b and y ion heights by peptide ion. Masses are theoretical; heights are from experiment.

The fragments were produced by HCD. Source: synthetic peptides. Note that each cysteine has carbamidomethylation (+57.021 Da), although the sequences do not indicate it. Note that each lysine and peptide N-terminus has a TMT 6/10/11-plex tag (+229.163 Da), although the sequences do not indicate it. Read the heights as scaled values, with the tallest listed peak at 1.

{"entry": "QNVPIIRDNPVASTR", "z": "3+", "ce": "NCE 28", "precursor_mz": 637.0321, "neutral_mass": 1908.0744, "peakList": [[175.119,0.91,"y1"],[276.167,0.07,"y2"],[315.682,0.17,"y6^2"],[358.229,0.33,"b1"],[434.236,0.16,"y4"],[525.835,0.39,"b7^2"],[533.304,0.09,"y5"],[571.340,0.82,"b3"],[583.348,1.00,"b8^2"],[630.357,0.57,"y6"],[640.370,0.86,"b9^2"],[669.878,0.46,"y12^2"],[719.412,0.20,"y13^2"],[738.430,0.38,"b11^2"],[744.400,0.55,"y7"],[773.949,0.51,"b12^2"],[776.434,0.34,"y14^2"],[781.477,0.28,"b5"],[817.465,0.26,"b13^2"],[859.427,0.31,"y8"]]}

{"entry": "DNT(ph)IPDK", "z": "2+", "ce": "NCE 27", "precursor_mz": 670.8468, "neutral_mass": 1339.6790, "peakList": [[345.197,0.20,"b1"],[376.276,0.56,"y1"],[459.240,0.06,"b2"],[491.303,0.03,"y2"],[588.355,1.00,"y3"],[640.254,0.13,"b3"],[701.440,0.59,"y4"],[753.338,0.10,"b4"],[965.418,0.09,"b6"],[996.496,0.04,"y6"]]}

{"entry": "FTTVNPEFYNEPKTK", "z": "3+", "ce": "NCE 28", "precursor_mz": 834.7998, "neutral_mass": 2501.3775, "peakList": [[376.276,0.11,"y1"],[377.239,0.18,"b1"],[466.321,1.00,"y4^2"],[477.323,0.07,"y2"],[478.286,0.09,"b2"],[530.842,0.16,"y5^2"],[579.334,0.13,"b3"],[587.863,0.17,"y6^2"],[669.395,0.12,"y7^2"],[678.402,0.19,"b4"],[742.929,0.17,"y8^2"],[792.445,0.37,"b5"],[807.451,0.02,"y9^2"],[855.977,0.24,"y10^2"],[912.998,0.12,"y11^2"],[931.634,0.24,"y4"],[962.533,0.04,"y12^2"],[1013.057,0.04,"y13^2"],[1018.541,0.08,"b7"],[1060.677,0.03,"y5"],[1063.580,0.06,"y14^2"],[1165.609,0.08,"b8"],[1328.672,0.01,"b9"],[1571.758,0.01,"b11"]]}

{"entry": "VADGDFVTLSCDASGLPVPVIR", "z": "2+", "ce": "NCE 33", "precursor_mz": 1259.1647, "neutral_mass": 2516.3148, "peakList": [[175.119,0.15,"y1"],[329.239,0.40,"b1"],[400.276,0.19,"b2"],[484.324,0.21,"y4"],[515.303,1.00,"b3"],[680.445,0.41,"y6"],[687.351,0.63,"b5"],[834.419,0.18,"b6"],[933.488,0.28,"b7"],[937.583,0.14,"y9"],[1008.620,0.08,"y10"],[1034.536,0.13,"b8"],[1147.620,0.12,"b9"],[1283.678,0.11,"y12"],[1370.710,0.21,"y13"],[1483.794,0.11,"y14"],[1584.841,0.22,"y15"],[1830.978,0.10,"y17"]]}

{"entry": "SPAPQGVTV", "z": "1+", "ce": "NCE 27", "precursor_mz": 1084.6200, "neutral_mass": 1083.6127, "peakList": [[317.202,0.31,"b1"],[414.255,0.01,"b2"],[485.292,1.00,"b3"],[582.345,0.06,"b4"],[600.335,0.78,"y6"],[671.372,0.04,"y7"],[710.403,0.28,"b5"],[767.425,0.22,"b6"],[768.425,0.95,"y8"],[866.493,0.81,"b7"],[967.541,0.33,"b8"]]}

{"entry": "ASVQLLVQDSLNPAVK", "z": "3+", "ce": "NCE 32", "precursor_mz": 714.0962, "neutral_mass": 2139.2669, "peakList": [[322.221,0.24,"y4^2"],[376.276,0.30,"y1"],[379.242,0.05,"y5^2"],[475.344,0.20,"y2"],[487.308,0.05,"b3"],[546.381,0.13,"y3"],[615.366,0.24,"b4"],[643.434,1.00,"y4"],[728.450,0.46,"b5"],[757.477,0.36,"y5"],[841.534,0.52,"b6"],[870.561,0.05,"y6"],[940.603,0.45,"b7"],[957.593,0.05,"y7"],[1068.661,0.07,"b8"],[1072.620,0.06,"y8"],[1183.688,0.07,"b9"],[1200.679,0.05,"y9"],[1270.720,0.05,"b10"],[1299.747,0.02,"y10"],[1383.804,0.02,"b11"],[1497.847,0.04,"b12"]]}

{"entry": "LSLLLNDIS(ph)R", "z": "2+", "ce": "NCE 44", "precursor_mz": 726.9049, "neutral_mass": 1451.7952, "peakList": [[175.119,0.35,"y1"],[343.254,0.68,"b1"],[430.286,0.91,"b2"],[543.370,1.00,"b3"],[656.454,0.95,"b4"],[769.539,0.25,"b5"],[883.581,0.10,"b6"],[998.608,0.26,"b7"]]}

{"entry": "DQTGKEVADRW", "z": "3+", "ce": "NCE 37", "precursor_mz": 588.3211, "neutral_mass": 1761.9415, "peakList": [[205.097,0.05,"y1"],[345.197,0.29,"b1"],[361.198,0.64,"y2"],[473.256,0.08,"b2"],[476.225,0.02,"y3"],[494.795,0.17,"b5^2"],[547.262,0.04,"y4"],[559.316,0.50,"b6^2"],[566.819,0.03,"y7^2"],[574.303,0.06,"b3"],[595.330,0.11,"y8^2"],[608.851,0.33,"b7^2"],[631.325,0.02,"b4"],[644.369,0.23,"b8^2"],[645.854,0.07,"y9^2"],[646.331,0.12,"y5"],[701.883,1.00,"b9^2"],[709.883,0.35,"y10^2"],[775.373,0.03,"y6"]]}

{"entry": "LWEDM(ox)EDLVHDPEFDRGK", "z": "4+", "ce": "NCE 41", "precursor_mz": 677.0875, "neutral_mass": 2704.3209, "peakList": [[295.203,0.12,"y3^2"],[343.254,0.13,"b1"],[352.716,0.01,"y4^2"],[376.276,0.04,"y1"],[426.250,0.08,"y5^2"],[433.297,0.08,"y2"],[443.896,0.06,"y9^3"],[529.334,0.10,"b2"],[539.298,1.00,"y7^2"],[589.398,0.03,"y3"],[596.812,0.07,"y8^2"],[658.376,0.11,"b3"],[665.341,0.13,"y9^2"],[714.875,0.05,"y10^2"],[771.417,0.02,"y11^2"],[773.403,0.20,"b4"],[1077.589,0.06,"y7"],[1164.508,0.03,"b7"],[1165.533,0.02,"b17^2"],[1277.592,0.01,"b8"]]}